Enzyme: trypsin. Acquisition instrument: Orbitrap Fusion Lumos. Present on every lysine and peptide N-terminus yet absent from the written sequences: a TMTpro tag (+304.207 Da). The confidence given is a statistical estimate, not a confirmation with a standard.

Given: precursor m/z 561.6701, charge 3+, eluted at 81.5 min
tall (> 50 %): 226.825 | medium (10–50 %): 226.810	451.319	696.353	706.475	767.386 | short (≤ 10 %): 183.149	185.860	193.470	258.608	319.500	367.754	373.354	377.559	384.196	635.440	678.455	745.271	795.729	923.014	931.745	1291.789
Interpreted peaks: y1 +K (451.32); y3 +AI (635.44); y4 +A (706.48); b3 +EDF (696.35); b4 +A (767.39)
Proposed peptides: {"EDFAPLAAIK": 0.99}
Mods: only the fixed ones | Mass error: -0.9 ppm | Explained intensity: 30% | Cleavages seen: 5 of 9 | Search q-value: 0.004 | Residues whose order the peaks leave open: E1-F3, P5-L6, A8-I9